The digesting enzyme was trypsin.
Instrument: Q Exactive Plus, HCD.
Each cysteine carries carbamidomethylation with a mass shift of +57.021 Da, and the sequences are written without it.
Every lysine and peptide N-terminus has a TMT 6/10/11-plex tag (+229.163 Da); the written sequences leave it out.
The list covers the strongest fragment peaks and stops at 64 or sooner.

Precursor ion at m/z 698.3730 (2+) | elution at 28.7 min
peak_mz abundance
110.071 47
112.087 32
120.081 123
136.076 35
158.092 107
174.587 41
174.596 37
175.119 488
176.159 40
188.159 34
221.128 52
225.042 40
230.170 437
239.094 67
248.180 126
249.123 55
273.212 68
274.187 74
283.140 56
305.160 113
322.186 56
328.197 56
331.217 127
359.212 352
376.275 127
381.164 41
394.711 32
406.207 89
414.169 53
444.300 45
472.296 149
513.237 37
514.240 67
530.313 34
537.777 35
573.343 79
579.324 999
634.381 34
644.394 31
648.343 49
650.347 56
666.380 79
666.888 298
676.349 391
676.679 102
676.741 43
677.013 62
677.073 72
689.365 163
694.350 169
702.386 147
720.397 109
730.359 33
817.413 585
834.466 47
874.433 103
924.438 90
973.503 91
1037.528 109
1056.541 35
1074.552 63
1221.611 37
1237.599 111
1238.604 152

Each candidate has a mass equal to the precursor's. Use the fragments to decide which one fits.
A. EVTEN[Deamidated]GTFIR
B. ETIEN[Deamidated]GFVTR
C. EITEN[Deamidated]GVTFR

EITEN[Deamidated]GVTFR (C).

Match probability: 99%
Peak identities: 112.087 imm. R-NH3 | 120.081 imm. F | 158.092 y1-NH3 | 175.119 y1 | 221.128 int TF-CO | 230.170 intact tag | 249.123 int TF | 305.160 y2-NH3 | 322.186 y2 | 331.217 a1 | 359.212 b1 | 406.207 y3-NH3 | 444.300 a2 | 472.296 b2 | 573.343 b3 | 579.324 y5 | 689.365 precursor-H2O++ | 694.350 y6 | 702.386 b4 | 817.413 b5 | 874.433 b6 | 924.438 y8 | 973.503 b7 | 1037.528 y9 | 1056.541 b8-H2O | 1074.552 b8 | 1221.611 b9